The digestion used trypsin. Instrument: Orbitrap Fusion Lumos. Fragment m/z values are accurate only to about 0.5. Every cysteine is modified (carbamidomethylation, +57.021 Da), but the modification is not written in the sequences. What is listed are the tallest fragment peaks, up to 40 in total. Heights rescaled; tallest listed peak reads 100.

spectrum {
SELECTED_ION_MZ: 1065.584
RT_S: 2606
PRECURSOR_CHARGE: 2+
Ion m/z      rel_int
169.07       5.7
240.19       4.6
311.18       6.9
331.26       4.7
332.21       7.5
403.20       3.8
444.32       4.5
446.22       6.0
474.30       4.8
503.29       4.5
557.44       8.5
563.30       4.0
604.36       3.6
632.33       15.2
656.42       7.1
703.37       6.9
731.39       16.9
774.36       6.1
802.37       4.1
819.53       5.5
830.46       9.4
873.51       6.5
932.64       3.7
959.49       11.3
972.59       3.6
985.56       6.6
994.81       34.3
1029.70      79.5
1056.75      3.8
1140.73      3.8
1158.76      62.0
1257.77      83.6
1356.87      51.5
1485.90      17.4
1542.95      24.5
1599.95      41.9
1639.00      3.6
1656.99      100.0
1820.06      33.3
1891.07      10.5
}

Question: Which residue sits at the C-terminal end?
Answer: The residue is arginine (R).

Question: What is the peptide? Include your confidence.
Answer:
1) AAPAYGGGEVVEPLYVLIVGR	high, 99%

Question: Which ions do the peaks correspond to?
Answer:
b3	240.19
b4	311.18
y3	331.26
y4	444.32
a5	446.22
b5	474.30
a6	503.29
y5	557.44
y6	656.42
b9	774.36
y7	819.53
b10	873.51
y8	932.64
b11	972.59
y19-H2O++	985.56
y19++	994.81
y9	1029.70
p-H2O++	1056.75
y10-H2O	1140.73
y10	1158.76
y11	1257.77
y12	1356.87
y13	1485.90
y14	1542.95
y15	1599.95
y16-H2O	1639.00
y16	1656.99
y17	1820.06
y18	1891.07

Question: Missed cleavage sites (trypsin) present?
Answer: No.

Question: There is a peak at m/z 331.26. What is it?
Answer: That's y3 at m/z 331.26, in other words the last 3 residues (VGR), charge 1+.

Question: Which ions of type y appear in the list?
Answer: y3, y4, y5, y6, y7, y8, y9, y10, y11, y12, y13, y14, y15, y16, y17, y18 and y19.